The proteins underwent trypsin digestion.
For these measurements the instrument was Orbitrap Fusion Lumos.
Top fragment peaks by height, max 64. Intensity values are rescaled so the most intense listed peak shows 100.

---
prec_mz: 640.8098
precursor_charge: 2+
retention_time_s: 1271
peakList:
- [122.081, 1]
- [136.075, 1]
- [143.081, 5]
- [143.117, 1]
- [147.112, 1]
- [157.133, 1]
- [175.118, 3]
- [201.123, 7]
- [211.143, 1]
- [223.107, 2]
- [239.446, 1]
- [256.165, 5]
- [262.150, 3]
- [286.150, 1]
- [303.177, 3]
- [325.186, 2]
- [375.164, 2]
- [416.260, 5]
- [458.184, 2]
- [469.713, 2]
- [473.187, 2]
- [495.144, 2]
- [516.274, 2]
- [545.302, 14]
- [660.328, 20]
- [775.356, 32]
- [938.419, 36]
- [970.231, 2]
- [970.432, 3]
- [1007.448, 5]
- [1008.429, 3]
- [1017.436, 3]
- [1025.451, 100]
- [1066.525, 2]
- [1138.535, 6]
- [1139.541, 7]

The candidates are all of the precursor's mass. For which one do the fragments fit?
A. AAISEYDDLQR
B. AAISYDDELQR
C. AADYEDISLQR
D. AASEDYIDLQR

The answer is B.

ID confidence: 0.99
Fragment assignments: [(136.075, "Y immonium"), (143.081, "b(2)"), (175.118, "y(1)"), (201.123, "IS internal"), (256.165, "b(3)"), (286.150, "y(2)-NH3"), (303.177, "y(2)"), (325.186, "b(4)-H2O"), (416.260, "y(3)"), (469.713, "y(7)++"), (473.187, "DDEL internal"), (545.302, "y(4)"), (660.328, "y(5)"), (775.356, "y(6)"), (938.419, "y(7)"), (1007.448, "y(8)-H2O"), (1008.429, "y(8)-NH3"), (1025.451, "y(8)"), (1138.535, "y(9)"), (1139.541, "y(9) isotope")]